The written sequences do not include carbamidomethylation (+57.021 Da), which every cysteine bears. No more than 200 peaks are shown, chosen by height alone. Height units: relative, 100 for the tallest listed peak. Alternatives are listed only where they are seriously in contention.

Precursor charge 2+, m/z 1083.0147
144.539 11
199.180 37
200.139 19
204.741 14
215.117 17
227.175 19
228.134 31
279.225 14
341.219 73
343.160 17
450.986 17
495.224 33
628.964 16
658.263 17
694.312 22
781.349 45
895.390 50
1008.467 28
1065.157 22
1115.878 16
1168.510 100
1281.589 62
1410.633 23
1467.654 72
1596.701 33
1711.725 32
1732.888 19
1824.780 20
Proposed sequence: IINLDEGELCLNSAQCTSK
Confidence: 99%
Close rivals: -
PTMs: only the fixed ones; Theoretical neutral mass: 2164.0140 Da; Error: +0.4 ppm; Backbone bonds with an ion: 13 of 18; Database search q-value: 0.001; Precursor neutral mass: 2164.015 Da; Residues whose order the peaks leave open: A14-Q15, C16-K19
Ions assigned: 199.180 a2, 200.139 int. IN-CO, 227.175 b2, 228.134 int. IN, 341.219 b3, 343.160 int. NLD, 495.224 y4, 694.312 y6, 781.349 y7, 895.390 y8, 1008.467 y9, 1168.510 y10, 1281.589 y11, 1410.633 y12, 1467.654 y13, 1596.701 y14, 1711.725 y15, 1824.780 y16

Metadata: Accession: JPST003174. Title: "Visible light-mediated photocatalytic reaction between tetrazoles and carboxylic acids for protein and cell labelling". Digest: trypsin. Fragmentation by HCD.